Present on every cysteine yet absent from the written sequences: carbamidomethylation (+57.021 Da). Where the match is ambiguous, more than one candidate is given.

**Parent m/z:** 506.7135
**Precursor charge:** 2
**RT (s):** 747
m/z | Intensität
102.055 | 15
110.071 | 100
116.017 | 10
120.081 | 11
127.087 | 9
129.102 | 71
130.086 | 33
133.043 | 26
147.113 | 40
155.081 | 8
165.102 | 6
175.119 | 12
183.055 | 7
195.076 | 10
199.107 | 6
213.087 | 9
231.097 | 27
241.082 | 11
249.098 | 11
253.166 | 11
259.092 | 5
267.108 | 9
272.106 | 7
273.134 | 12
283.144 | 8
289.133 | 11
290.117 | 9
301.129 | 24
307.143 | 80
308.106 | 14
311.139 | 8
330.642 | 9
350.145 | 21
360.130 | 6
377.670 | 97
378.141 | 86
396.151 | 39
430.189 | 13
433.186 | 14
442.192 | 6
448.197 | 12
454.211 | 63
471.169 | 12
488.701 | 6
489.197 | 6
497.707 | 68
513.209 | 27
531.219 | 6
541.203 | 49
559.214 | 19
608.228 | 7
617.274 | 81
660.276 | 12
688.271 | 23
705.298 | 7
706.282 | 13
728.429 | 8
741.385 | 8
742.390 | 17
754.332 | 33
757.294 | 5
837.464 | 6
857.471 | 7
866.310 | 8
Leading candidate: EEHYFCK
Est. probability: 99%
Other contenders: -
Elemental formula: C45H61N11O14S | Calculated mass: 1011.4120 Da | Mass error: +0.4 ppm | Explained intensity: 82% | Bond coverage: 6 of 6 | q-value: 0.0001 | Protein match: ADP-ribose glycohydrolase MACROD1 (MACROD1, Q9BQ69) | Protein's organism: Homo sapiens | Observed mass: 1011.412 Da
Peak annotations: 102.06 a1; 110.07 immonium H; 120.08 immonium F; 129.10 y1-H2O; 130.09 y1-NH3; 133.04 immonium C(cam); 147.11 y1; 231.10 a2; 241.08 b2-H2O; 249.10 internal EH-H2O; 259.09 b2; 267.11 internal EH; 273.13 internal HY-CO; 283.14 internal YF-CO; 289.13 y2-H2O; 290.12 y2-NH3; 301.13 internal HY; 307.14 y2; 308.11 internal FC; 311.14 internal YF; 377.67 y5²⁺; 378.14 b3-H2O; 396.15 b3; 433.19 y6-H2O²⁺; 442.19 y6²⁺; 448.20 internal HYF; 454.21 y3; 471.17 internal YFC; 497.71 precursor-H2O²⁺; 531.22 a4; 541.20 b4-H2O; 559.21 b4; 608.23 internal HYFC; 617.27 y4; 688.27 b5-H2O; 706.28 b5; 754.33 y5; 866.31 b6

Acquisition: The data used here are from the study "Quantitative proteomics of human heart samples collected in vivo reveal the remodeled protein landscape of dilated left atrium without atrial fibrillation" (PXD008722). The material is from Homo sapiens. Recorded for this sample: material: right atrium biopsy; clinical group: mitral valve regurgitation; fraction: 12. Protease for the digest: trypsin. These are HCD spectra acquired on Q Exactive.